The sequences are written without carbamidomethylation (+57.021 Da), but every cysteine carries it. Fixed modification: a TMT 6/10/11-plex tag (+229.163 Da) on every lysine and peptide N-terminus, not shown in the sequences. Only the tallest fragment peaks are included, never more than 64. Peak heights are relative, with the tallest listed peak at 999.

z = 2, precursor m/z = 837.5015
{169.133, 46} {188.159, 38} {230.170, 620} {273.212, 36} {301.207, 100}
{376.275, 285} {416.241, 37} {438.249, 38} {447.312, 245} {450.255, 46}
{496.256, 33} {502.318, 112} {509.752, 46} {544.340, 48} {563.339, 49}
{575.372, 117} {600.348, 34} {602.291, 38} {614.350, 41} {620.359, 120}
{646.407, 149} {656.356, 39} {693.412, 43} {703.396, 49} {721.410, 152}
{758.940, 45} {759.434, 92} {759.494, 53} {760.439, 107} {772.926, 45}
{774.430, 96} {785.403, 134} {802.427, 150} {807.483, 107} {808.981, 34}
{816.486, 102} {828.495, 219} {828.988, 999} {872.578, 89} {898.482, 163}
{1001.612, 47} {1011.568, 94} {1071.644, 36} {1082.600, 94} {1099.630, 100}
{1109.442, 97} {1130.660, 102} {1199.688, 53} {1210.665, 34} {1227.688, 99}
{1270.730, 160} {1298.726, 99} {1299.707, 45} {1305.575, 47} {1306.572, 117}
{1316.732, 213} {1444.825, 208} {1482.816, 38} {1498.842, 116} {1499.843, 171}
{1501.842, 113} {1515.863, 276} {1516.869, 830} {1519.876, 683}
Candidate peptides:
- ASREEILAQAK (0.99)
Monoisotopic mass: 1672.9878 Da
Error: +0.4 ppm
Matched intensity: 50%
Bonds covered: 9 of 10
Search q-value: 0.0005
Source protein: Myosin-9 (MYH9, P35579)
Location: 1659-1669
Precursor neutral mass: 1672.988 Da
Order not fixed by the main ion series: S2-R3
Fragment annotation: {"376.28": "y1+", "447.31": "y2+", "575.37": "y3+", "646.41": "y4+", "759.49": "y5+", "872.58": "y6+", "1001.61": "y7+", "1130.66": "y8+", "301.21": "b1+", "544.34": "b3+", "802.43": "b5+", "1099.63": "b8+", "1227.69": "b9+", "614.35": "b9++", "1298.73": "b10+", "656.36": "b4-NH3+", "785.40": "b5-NH3+", "898.48": "b6-NH3+", "1011.57": "b7-NH3+", "1082.60": "b8-NH3+", "1210.67": "b9-NH3+", "273.21": "a1+", "774.43": "a5+", "1199.69": "a9+", "1270.73": "a10+", "828.50": "precursor-H2O++", "828.99": "precursor-NH3++", "230.17": "tag ion"}

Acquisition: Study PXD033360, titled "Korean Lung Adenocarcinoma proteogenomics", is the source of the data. Material from Homo sapiens was analysed. Sample conditions: material: lung tissue; clinical group: never-smoker lung adenocarcinoma without EGFR or ALK alteration; extract: tryptic peptides, high-pH reversed-phase fraction, global proteome; fraction: 12. Protease used: trypsin. MS2 spectra: HCD, acquired on Q Exactive.